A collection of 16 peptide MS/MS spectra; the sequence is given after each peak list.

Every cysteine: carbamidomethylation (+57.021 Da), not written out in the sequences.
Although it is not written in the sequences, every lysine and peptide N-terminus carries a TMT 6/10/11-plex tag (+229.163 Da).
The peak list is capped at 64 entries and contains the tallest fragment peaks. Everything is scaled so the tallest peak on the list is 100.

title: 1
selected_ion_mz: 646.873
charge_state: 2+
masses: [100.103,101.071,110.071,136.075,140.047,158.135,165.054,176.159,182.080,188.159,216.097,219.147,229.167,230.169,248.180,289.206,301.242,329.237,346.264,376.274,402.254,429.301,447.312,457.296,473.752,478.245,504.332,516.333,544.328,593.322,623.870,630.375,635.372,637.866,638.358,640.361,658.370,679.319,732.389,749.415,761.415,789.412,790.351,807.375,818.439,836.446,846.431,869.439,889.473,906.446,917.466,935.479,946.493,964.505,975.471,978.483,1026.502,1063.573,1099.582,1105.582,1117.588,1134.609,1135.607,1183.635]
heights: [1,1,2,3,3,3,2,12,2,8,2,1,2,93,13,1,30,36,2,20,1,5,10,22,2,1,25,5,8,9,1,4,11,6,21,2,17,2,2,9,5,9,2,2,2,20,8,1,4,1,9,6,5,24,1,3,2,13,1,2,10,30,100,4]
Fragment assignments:
  376.274 y1
  447.312 y2
  504.332 y3
  635.372 y4
  749.415 y5
  836.446 y6
  964.505 y7
  329.237 b1
  457.296 b2
  544.328 b3
  658.370 b4
  789.412 b5
  846.431 b6
  917.466 b7
  732.389 y5-NH3
  818.439 y6-H2O
  946.493 y7-H2O
  473.752 y7-H2O²⁺
  640.361 b4-H2O
  301.242 a1
  429.301 a2
  516.333 a3
  630.375 a4
  761.415 a5
  889.473 a7
  637.866 precursor-H2O²⁺
  638.358 precursor-NH3²⁺
  216.097 internal QS
  101.071 immonium Q
  230.169 cleaved tag
Suggested sequence: VQSNMGAK
ID confidence: very high, 99%
Mods: only the fixed ones; Elemental formula: C49[13C]8H99N13[15N]2O16S; Monoisotopic mass: 1291.7324 Da; Bonds covered: 7 of 7; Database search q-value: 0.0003; Protein match: methylmalonate-semialdehyde dehydrogenase (CoA acylating) (NEMVEDRAFT_v1g177644, A7RGP1); Organism: Nematostella vectensis

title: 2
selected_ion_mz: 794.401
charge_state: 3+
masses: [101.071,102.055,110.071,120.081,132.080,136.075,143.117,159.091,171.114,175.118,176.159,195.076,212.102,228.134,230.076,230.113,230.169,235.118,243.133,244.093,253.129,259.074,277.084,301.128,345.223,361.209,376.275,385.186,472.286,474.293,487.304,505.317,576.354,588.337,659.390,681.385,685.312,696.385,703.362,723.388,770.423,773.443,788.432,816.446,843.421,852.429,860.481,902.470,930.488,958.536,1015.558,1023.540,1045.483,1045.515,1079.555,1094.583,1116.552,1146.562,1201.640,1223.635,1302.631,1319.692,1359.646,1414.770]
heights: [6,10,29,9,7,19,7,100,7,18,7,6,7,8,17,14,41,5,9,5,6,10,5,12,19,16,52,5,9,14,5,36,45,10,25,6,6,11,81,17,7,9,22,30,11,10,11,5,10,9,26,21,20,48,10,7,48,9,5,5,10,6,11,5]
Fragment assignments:
  376.275 y1
  505.317 y2
  576.354 y3
  723.388 y4
  852.429 y5
  1079.555 y8
  361.209 b1
  474.293 b2
  588.337 b3
  703.362 b4
  816.446 b5
  930.488 b6
  1045.515 b7
  1116.552 b8
  1302.631 b9
  1359.646 b10
  487.304 y2-H2O
  659.390 y4-CH4SO
  788.432 y5-CH4SO
  958.536 y7-CH4SO
  1015.558 y8-CH4SO
  1201.640 y9-CH4SO
  143.117 internal GL-CO
  171.114 internal GL
  228.134 internal IN
  230.076 internal ND
  243.133 internal LE
  259.074 internal EM[+15.9949]-H2O
  277.084 internal EM[+15.9949]
  301.128 internal WGG
  102.055 immonium E
  159.091 immonium W
  230.169 cleaved tag
Suggested sequence: MINDINDAWGGLEM[+15.9949]AEK
ID confidence: very high, 99%
Mods: oxidation on M14; Elemental formula: C97[13C]8H167N23[15N]2O33S2; Monoisotopic mass: 2380.1809 Da; Bonds covered: 15 of 16; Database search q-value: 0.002

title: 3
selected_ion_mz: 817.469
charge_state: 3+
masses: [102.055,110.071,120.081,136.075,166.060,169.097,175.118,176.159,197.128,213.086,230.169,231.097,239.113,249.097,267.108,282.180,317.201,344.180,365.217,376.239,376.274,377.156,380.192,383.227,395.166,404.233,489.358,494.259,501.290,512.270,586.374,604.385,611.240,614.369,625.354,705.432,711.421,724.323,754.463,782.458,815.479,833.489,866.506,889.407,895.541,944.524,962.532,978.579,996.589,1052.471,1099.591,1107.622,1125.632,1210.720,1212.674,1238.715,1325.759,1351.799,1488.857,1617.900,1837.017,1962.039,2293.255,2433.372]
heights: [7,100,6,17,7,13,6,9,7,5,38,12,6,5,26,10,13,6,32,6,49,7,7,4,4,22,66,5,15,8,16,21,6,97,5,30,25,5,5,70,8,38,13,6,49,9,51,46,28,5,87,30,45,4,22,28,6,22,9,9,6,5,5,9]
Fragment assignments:
  376.274 y1
  489.358 y2
  604.385 y3
  705.432 y4
  833.489 y5
  962.532 y6
  1099.591 y7
  1212.674 y8
  1325.759 y9
  1837.017 y14
  317.201 b1
  404.233 b2
  501.290 b3
  614.369 b4
  711.421 b5
  782.458 b6
  895.541 b7
  996.589 b8
  1125.632 b9
  1238.715 b10
  1351.799 b11
  1488.857 b12
  1617.900 b13
  1962.039 b16
  586.374 y3-H2O
  815.479 y5-H2O
  944.524 y6-H2O
  978.579 b8-H2O
  1107.622 b9-H2O
  376.239 a2
  754.463 a6
  1210.720 a10
  169.097 internal PA
  213.086 internal TE-H2O
  231.097 internal TE
  239.113 internal HE-CO
  249.097 internal HE-H2O
  267.108 internal HE
  282.180 internal LPA
  344.180 internal LTE
  377.156 internal HEQ-H2O
  380.192 internal IHE
  383.227 internal PALT
  395.166 internal HEQ
  512.270 internal PALTE
  625.354 internal PALTEI
  102.055 immonium E
  110.071 immonium H
  230.169 cleaved tag
Suggested sequence: SSPLPALTEIIHEQTDIK
ID confidence: very high, 99%
Mods: only the fixed ones; Elemental formula: C104[13C]8H186N24[15N]2O34; Monoisotopic mass: 2449.3834 Da; Bonds covered: 17 of 17; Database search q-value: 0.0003; Protein match: Isoleucine--tRNA ligase, cytoplasmic (NEMVEDRAFT_v1g168885, A7SCA3); Organism: Nematostella vectensis

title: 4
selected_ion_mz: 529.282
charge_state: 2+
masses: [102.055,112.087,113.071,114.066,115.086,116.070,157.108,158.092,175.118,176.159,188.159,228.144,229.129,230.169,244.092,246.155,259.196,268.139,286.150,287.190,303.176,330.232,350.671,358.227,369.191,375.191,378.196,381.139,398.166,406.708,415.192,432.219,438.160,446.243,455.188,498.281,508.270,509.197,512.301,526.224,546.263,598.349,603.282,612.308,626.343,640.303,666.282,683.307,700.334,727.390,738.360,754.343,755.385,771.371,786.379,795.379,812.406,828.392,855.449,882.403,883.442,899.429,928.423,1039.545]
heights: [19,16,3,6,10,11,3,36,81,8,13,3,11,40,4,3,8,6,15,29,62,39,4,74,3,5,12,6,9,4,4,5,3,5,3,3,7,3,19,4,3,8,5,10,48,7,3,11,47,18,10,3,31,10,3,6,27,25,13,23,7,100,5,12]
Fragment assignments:
  175.118 y1
  246.155 y2
  303.176 y3
  432.219 y4
  546.263 y5
  603.282 y6
  700.334 y7
  350.671 y7²⁺
  771.371 y8
  287.190 b1
  358.227 b2
  512.301 b4
  626.343 b5
  755.385 b6
  812.406 b7
  883.442 b8
  157.108 y1-H2O
  158.092 y1-NH3
  228.144 y2-H2O
  229.129 y2-NH3
  286.150 y3-NH3
  415.192 y4-NH3
  683.307 y7-NH3
  754.343 y8-NH3
  738.360 b6-NH3
  795.379 b7-NH3
  259.196 a1
  330.232 a2
  598.349 a5
  727.390 a6
  855.449 a8
  244.092 internal NE
  398.166 internal PGNE
  455.188 internal PGNEG
  526.224 internal PGNEGA
  102.055 immonium E
  112.087 immonium R-NH3
  230.169 cleaved tag
Suggested sequence: GAPGNEGAR
ID confidence: very high, 99%
Mods: only the fixed ones; Elemental formula: C40[13C]4H73N14[15N]O15; Monoisotopic mass: 1056.5515 Da; Bonds covered: 8 of 8; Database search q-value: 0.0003; Protein match: Uncharacterized protein (NEMVEDRAFT_v1g204742, A7S046); Organism: Nematostella vectensis

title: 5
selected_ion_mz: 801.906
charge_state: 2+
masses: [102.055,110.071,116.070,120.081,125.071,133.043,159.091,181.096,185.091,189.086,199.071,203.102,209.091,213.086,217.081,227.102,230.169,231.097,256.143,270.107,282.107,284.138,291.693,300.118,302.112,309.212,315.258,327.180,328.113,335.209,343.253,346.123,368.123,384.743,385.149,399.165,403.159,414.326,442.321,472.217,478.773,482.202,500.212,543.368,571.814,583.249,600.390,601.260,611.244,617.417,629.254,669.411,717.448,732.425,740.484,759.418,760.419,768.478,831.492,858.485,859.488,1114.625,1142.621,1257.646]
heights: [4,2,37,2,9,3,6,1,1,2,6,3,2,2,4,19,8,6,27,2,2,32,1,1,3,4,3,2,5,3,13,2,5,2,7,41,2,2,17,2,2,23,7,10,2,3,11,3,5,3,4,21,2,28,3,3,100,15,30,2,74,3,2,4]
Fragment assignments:
  116.070 y1
  343.253 b1
  442.321 b2
  543.368 b3
  600.390 b4
  760.419 b5
  859.488 b6
  1142.621 b8
  1257.646 b9
  227.102 y2-H2O
  629.254 y5-H2O
  315.258 a1
  414.326 a2
  732.425 a5
  831.492 a6
  1114.625 a8
  189.086 internal DT-CO
  199.071 internal DT-H2O
  203.102 internal TE-CO
  213.086 internal TE-H2O
  217.081 internal DT
  231.097 internal TE
  256.143 internal PW-CO
  284.138 internal PW
  302.112 internal WD
  328.113 internal DTE-H2O
  346.123 internal DTE
  385.149 internal WDT-H2O
  399.165 internal PWD
  403.159 internal WDT
  500.212 internal PWDT
  102.055 immonium E
  133.043 immonium C(cam)
  159.091 immonium W
  230.169 cleaved tag
Suggested sequence: LVTGCVPWDTEP
ID confidence: very high, 99%
Mods: only the fixed ones; Elemental formula: C69[13C]4H112N15[15N]O22S; Monoisotopic mass: 1601.7962 Da; Bonds covered: 9 of 11; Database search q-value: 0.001; Protein match: Laminin subunit beta-1 (NEMVEDRAFT_v1g187372, A7S9X8); Organism: Nematostella vectensis

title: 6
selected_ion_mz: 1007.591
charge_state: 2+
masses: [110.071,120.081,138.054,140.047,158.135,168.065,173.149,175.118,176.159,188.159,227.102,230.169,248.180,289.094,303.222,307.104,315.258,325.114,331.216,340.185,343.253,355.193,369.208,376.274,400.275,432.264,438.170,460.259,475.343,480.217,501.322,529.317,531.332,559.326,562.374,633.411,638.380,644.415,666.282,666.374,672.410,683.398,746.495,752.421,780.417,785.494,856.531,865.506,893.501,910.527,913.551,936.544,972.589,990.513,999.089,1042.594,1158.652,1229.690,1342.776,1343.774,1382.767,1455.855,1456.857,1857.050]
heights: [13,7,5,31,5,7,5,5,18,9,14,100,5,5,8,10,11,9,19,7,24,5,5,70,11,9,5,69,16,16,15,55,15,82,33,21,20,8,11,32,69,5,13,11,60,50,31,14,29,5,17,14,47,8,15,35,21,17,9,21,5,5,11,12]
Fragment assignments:
  376.274 y1
  475.343 y2
  562.374 y3
  633.411 y4
  746.495 y5
  972.589 y7
  1158.652 y9
  1229.690 y10
  1342.776 y11
  1455.855 y12
  331.216 b1
  460.259 b2
  559.326 b3
  672.410 b4
  785.494 b5
  856.531 b6
  913.551 b7
  1042.594 b8
  303.222 a1
  432.264 a2
  531.332 a3
  644.415 a4
  227.102 internal EP
  340.185 internal PEL
  230.169 cleaved tag
Suggested sequence: TEVILAGEPELASVK
ID confidence: very high, 99%
Mods: only the fixed ones; Elemental formula: C85[13C]8H158N18[15N]2O28; Monoisotopic mass: 2013.1764 Da; Bonds covered: 13 of 14; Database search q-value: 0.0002; Protein match: tRNA synthetases class I (E and Q) anti-codon binding domain-containing protein (NEMVEDRAFT_v1g75104, A7T704); Organism: Nematostella vectensis

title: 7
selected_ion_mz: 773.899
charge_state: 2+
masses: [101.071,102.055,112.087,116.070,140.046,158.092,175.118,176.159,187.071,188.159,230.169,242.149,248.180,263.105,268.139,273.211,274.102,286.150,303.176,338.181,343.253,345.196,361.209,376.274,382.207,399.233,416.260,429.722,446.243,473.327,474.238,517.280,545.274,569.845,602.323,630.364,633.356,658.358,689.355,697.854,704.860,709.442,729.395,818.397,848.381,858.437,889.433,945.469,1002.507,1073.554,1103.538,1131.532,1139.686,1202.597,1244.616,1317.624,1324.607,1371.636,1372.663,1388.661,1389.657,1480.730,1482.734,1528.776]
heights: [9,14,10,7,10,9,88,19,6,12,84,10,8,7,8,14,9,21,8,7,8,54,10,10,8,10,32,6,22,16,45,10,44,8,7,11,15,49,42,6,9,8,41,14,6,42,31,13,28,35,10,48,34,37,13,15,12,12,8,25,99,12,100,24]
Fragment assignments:
  175.118 y1
  303.176 y2
  416.260 y3
  602.323 y5
  689.355 y6
  818.397 y7
  889.433 y8
  1073.554 y10
  1202.597 y11
  345.196 b1
  474.238 b2
  545.274 b3
  658.358 b4
  729.395 b5
  858.437 b6
  945.469 b7
  1131.532 b9
  1244.616 b10
  1372.663 b11
  158.092 y1-NH3
  286.150 y2-NH3
  399.233 y3-NH3
  446.243 a2
  517.280 a3
  630.364 a4
  1103.538 a9
  187.071 internal GE
  242.149 internal LQ
  274.102 internal ESG
  101.071 immonium Q
  102.055 immonium E
  112.087 immonium R-NH3
  230.169 cleaved tag
Suggested sequence: DEALAESGELQR
ID confidence: very high, 99%
Mods: only the fixed ones; Elemental formula: C61[13C]4H108N17[15N]O25; Monoisotopic mass: 1545.7838 Da; Bonds covered: 10 of 11; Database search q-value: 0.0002; Protein match: Spectrin beta chain (NEMVEDRAFT_v1g165235, A7S1C0); Organism: Nematostella vectensis

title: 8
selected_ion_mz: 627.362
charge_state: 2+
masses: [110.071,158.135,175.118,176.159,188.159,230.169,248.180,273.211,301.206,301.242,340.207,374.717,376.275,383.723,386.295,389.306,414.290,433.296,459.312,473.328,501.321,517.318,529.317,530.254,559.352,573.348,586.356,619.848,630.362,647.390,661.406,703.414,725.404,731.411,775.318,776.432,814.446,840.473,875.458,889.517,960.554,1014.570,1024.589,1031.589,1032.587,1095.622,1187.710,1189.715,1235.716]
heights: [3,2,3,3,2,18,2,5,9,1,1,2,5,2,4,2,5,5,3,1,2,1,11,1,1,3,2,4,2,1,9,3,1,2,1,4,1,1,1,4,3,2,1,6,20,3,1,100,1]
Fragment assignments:
  376.275 y1
  725.404 y4
  301.206 b1
  414.290 b2
  529.317 b3
  630.362 b4
  731.411 b5
  459.312 y2-CH4SO
  661.406 y4-CH4SO
  776.432 y5-CH4SO
  889.517 y6-CH4SO
  814.446 b6-CH4SO
  273.211 a1
  386.295 a2
  501.321 a3
  703.414 a5
  230.169 cleaved tag
Suggested sequence: AIDTTM[+15.9949]K
ID confidence: very high, 99%
Mods: oxidation on M6; Elemental formula: C48[13C]8H98N10[15N]2O17S; Monoisotopic mass: 1252.7103 Da; Bonds covered: 6 of 6; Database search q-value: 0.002; Protein match: Cytochrome b-c1 complex subunit 7 (NEMVEDRAFT_v1g170417, A7SGK8); Organism: Nematostella vectensis

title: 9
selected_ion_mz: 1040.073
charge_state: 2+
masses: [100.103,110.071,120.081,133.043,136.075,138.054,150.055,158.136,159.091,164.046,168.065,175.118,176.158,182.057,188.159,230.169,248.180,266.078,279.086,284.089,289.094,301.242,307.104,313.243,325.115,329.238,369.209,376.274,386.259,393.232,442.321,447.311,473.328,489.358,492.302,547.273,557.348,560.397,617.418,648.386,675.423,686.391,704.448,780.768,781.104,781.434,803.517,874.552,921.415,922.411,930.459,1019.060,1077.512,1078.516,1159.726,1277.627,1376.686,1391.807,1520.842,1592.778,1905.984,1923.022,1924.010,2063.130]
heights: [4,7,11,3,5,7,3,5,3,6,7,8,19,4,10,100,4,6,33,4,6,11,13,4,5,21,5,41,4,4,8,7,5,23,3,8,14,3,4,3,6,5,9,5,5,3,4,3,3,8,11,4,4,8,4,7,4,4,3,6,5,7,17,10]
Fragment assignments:
  376.274 y1
  447.311 y2
  560.397 y3
  617.418 y4
  704.448 y5
  803.517 y6
  874.552 y7
  329.238 b1
  442.321 b2
  557.348 b3
  686.391 b4
  930.459 b6
  301.242 a1
  120.081 immonium F
  230.169 cleaved tag
Suggested sequence: VIDEEDFQAVSGLAK
ID confidence: very high, 99%
Mods: only the fixed ones; Elemental formula: C87[13C]8H153N19[15N]2O30; Monoisotopic mass: 2078.1301 Da; Bonds covered: 12 of 14; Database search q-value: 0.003

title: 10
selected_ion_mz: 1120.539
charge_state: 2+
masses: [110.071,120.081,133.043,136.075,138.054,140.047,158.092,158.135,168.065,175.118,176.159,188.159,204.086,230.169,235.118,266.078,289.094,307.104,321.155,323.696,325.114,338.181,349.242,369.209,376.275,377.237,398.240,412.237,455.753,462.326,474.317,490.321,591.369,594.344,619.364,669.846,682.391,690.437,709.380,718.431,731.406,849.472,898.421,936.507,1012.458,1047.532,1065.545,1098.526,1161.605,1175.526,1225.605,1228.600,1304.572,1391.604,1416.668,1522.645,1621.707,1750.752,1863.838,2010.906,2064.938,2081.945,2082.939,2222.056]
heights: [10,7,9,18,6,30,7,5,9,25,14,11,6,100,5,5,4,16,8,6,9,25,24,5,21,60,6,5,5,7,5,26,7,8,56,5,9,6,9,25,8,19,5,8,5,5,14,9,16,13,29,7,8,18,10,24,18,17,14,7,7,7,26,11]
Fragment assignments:
  175.118 y1
  338.181 y2
  898.421 y7
  1012.458 y8
  1175.526 y9
  1304.572 y10
  1391.604 y11
  1522.645 y12
  1621.707 y13
  1750.752 y14
  1863.838 y15
  377.237 b1
  490.321 b2
  619.364 b3
  718.431 b4
  849.472 b5
  936.507 b6
  1065.545 b7
  1228.600 b8
  158.092 y1-NH3
  321.155 y2-NH3
  1047.532 b7-H2O
  349.242 a1
  462.326 a2
  591.369 a3
  690.437 a4
  120.081 immonium F
  136.075 immonium Y
  230.169 cleaved tag
Suggested sequence: FIEVMSEYNTTQTEYR
ID confidence: very high, 99%
Mods: only the fixed ones; Elemental formula: C96[13C]4H151N22[15N]O33S; Monoisotopic mass: 2239.0670 Da; Bonds covered: 11 of 15; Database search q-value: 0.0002; Protein match: t-SNARE coiled-coil homology domain-containing protein (NEMVEDRAFT_v1g235418, A7SG06); Organism: Nematostella vectensis

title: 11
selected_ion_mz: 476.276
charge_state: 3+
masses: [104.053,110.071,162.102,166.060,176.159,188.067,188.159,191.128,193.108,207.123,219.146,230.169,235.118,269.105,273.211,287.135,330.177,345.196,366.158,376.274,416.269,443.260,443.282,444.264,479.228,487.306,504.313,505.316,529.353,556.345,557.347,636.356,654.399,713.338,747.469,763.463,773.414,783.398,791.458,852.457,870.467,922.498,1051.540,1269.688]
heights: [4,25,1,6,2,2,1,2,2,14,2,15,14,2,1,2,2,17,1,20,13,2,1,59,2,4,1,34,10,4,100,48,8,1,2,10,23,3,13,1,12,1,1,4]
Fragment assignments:
  376.274 y1
  505.316 y2
  636.356 y3
  773.414 y4
  870.467 y5
  345.196 b1
  444.264 b2
  557.347 b3
  654.399 b4
  791.458 b5
  922.498 b6
  1051.540 b7
  487.306 y2-H2O
  852.457 y5-H2O
  416.269 a2
  529.353 a3
  763.463 a5
  207.123 internal PH-CO
  235.118 internal PH
  269.105 internal HM
  366.158 internal PHM
  104.053 immonium M
  110.071 immonium H
  230.169 cleaved tag
Suggested sequence: DVIPHMEK
ID confidence: very high, 99%
Mods: only the fixed ones; Elemental formula: C58[13C]8H109N13[15N]2O17S; Monoisotopic mass: 1425.8056 Da; Bonds covered: 7 of 7; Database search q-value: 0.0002; Protein match: Dehydrogenase/reductase SDR family member 4 (NEMVEDRAFT_v1g130952, A7STD1); Organism: Nematostella vectensis

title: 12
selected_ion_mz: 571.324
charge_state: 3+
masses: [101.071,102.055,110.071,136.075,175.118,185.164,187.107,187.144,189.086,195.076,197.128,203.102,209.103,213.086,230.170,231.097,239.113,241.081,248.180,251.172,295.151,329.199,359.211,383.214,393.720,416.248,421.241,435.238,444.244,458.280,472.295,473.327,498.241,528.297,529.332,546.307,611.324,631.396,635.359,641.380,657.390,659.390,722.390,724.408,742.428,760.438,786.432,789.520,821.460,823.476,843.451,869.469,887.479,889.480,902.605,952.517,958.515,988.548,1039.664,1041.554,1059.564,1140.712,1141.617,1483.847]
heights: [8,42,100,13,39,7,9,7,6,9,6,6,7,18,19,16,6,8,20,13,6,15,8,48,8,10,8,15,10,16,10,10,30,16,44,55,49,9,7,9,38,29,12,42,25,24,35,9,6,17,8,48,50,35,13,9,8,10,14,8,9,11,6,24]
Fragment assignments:
  175.118 y1
  383.214 y3
  498.241 y4
  611.324 y5
  724.408 y6
  823.476 y7
  952.517 y8
  546.307 b4
  659.390 b5
  760.438 b6
  889.480 b7
  988.548 b8
  295.151 y2-NH3
  528.297 b4-H2O
  641.380 b5-H2O
  742.428 b6-H2O
  631.396 a5
  203.102 internal TE-CO
  209.103 internal AH
  213.086 internal TE-H2O
  231.097 internal TE
  102.055 immonium E
  110.071 immonium H
  230.170 cleaved tag
Suggested sequence: ASASLTEVILDAHR
ID confidence: very high, 99%
Mods: only the fixed ones; Elemental formula: C71[13C]4H127N20[15N]O24; Monoisotopic mass: 1710.9467 Da; Bonds covered: 9 of 13; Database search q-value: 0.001; Protein match: RUN and TBC1 domain-containing protein 3 (NEMVEDRAFT_v1g191391, A7SMP1); Organism: Nematostella vectensis

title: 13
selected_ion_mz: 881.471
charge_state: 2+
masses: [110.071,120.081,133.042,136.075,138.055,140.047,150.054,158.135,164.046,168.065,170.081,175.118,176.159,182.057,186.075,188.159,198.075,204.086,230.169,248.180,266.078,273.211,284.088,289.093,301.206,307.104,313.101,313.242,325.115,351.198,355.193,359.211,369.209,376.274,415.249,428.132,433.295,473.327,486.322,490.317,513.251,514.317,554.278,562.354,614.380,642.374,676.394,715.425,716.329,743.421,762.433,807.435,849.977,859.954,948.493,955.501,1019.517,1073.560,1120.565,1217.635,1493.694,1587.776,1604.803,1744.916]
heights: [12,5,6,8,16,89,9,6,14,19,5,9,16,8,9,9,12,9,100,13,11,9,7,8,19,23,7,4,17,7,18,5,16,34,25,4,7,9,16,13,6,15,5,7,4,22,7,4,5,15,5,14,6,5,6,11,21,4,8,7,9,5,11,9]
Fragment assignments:
  376.274 y1
  490.317 y2
  676.394 y3
  807.435 y4
  1019.517 y6
  1120.565 y7
  301.206 b1
  415.249 b2
  514.317 b3
  642.374 b4
  743.421 b5
  955.501 b7
  273.211 a1
  486.322 a3
  614.380 a4
  715.425 a5
  230.169 cleaved tag
Suggested sequence: ANVQTPDMWNK
ID confidence: very high, 99%
Mods: only the fixed ones; Elemental formula: C72[13C]8H126N18[15N]2O22S; Monoisotopic mass: 1760.9285 Da; Bonds covered: 9 of 10; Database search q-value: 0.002; Protein match: GH18 domain-containing protein (NEMVEDRAFT_v1g171613, A7SKK4); Organism: Nematostella vectensis

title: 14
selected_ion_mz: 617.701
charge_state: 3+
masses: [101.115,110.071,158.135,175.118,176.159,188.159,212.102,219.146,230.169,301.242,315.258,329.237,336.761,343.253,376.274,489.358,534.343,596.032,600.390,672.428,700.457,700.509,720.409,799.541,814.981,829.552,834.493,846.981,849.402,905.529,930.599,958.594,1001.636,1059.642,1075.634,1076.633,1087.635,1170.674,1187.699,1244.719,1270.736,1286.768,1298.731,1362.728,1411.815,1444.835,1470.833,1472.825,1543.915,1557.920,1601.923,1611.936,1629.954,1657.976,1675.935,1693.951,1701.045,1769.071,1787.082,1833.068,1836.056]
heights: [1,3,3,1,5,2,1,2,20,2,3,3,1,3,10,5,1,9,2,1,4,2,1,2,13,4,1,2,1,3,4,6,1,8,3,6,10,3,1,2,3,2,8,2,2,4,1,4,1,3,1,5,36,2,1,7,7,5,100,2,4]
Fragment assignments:
  376.274 y1
  489.358 y2
  343.253 b1
  700.509 b2
  829.552 b3
  958.594 b4
  1087.635 b5
  1362.728 b7
  600.390 y3-NH3
  700.457 y4-CH4SO
  1444.835 y8-CH4SO
  1170.674 b6-CH4SO
  1298.731 b7-CH4SO
  1411.815 b8-CH4SO
  315.258 a1
  930.599 a4
  1059.642 a5
  230.169 cleaved tag
Suggested sequence: IKEEEM[+15.9949]QIK
ID confidence: high, 90%
Mods: oxidation on M6; Elemental formula: C73[13C]12H146N15[15N]3O24S; Monoisotopic mass: 1850.0792 Da; Bonds covered: 7 of 8; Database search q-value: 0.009; Protein match: Band 7 domain-containing protein (NEMVEDRAFT_v1g160746, A7RMZ4); Organism: Nematostella vectensis

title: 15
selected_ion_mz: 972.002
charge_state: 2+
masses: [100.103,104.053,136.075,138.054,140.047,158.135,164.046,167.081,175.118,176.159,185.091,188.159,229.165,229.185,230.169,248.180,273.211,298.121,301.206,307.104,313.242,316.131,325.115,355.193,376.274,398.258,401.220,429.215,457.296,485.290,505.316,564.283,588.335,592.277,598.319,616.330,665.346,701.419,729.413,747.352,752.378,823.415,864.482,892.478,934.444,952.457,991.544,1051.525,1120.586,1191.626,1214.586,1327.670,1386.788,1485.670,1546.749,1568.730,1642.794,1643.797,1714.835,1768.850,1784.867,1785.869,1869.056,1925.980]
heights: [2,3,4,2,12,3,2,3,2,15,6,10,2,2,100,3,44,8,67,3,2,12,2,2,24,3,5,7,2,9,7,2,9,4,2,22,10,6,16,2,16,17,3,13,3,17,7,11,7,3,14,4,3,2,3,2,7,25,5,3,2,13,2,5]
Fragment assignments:
  376.274 y1
  505.316 y2
  665.346 y3
  752.378 y4
  823.415 y5
  952.457 y6
  1051.525 y7
  1214.586 y8
  1327.670 y9
  1642.794 y12
  301.206 b1
  398.258 b2
  485.290 b3
  616.330 b4
  729.413 b5
  892.478 b6
  991.544 b7
  1120.586 b8
  1191.626 b9
  934.444 y6-H2O
  598.319 b4-H2O
  273.211 a1
  457.296 a3
  588.335 a4
  701.419 a5
  864.482 a6
  167.081 internal PS-H2O
  185.091 internal PS
  298.121 internal PSM-H2O
  316.131 internal PSM
  429.215 internal PSMI
  592.277 internal PSMIY
  104.053 immonium M
  136.075 immonium Y
  230.169 cleaved tag
Suggested sequence: APSMIYVEASCEK
ID confidence: very high, 99%
Mods: only the fixed ones; Elemental formula: C79[13C]8H141N17[15N]2O26S2; Monoisotopic mass: 1941.9946 Da; Bonds covered: 12 of 12; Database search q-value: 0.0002; Protein match: Uncharacterized protein (NEMVEDRAFT_v1g243682, A7S917); Organism: Nematostella vectensis

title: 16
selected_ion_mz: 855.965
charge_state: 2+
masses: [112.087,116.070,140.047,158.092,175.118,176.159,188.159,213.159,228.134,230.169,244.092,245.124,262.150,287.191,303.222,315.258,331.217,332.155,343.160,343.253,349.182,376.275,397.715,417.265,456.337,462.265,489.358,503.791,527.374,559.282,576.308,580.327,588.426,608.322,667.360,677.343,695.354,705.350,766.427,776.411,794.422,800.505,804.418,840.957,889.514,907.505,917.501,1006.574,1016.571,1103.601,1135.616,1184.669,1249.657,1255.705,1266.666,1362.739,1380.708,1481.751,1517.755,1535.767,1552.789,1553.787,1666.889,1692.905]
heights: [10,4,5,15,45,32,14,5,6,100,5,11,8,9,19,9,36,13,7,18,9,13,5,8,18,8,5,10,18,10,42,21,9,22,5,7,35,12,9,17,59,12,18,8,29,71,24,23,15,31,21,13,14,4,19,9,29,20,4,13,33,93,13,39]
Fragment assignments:
  175.118 y1
  262.150 y2
  349.182 y3
  462.265 y4
  576.308 y5
  705.350 y6
  804.418 y7
  917.501 y8
  1016.571 y9
  1103.601 y10
  1266.666 y11
  1380.708 y12
  331.217 b1
  608.322 b3
  695.354 b4
  794.422 b5
  907.505 b6
  1006.574 b7
  1135.616 b8
  1249.657 b9
  1362.739 b10
  158.092 y1-NH3
  245.124 y2-NH3
  332.155 y3-NH3
  559.282 y5-NH3
  677.343 b4-H2O
  776.411 b5-H2O
  303.222 a1
  417.265 a2
  580.327 a3
  667.360 a4
  766.427 a5
  213.159 internal VI
  228.134 internal NL
  244.092 internal EN
  343.160 internal VEN
  112.087 immonium R-NH3
  230.169 cleaved tag
Suggested sequence: TNYSVIVENLSSR
ID confidence: very high, 99%
Mods: only the fixed ones; Elemental formula: C71[13C]4H124N19[15N]O25; Monoisotopic mass: 1709.9151 Da; Bonds covered: 12 of 12; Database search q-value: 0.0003; Protein match: RRM domain-containing protein (NEMVEDRAFT_v1g26678, A7SAJ5); Organism: Nematostella vectensis

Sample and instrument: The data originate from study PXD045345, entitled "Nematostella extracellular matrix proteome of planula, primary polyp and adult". Taxonomy: Nematostella vectensis. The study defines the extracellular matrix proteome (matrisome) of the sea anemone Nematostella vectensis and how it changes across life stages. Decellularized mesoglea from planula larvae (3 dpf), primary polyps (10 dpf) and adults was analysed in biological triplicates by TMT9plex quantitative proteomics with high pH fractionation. Peptides were generated by digestion with trypsin. Instrument = Q Exactive.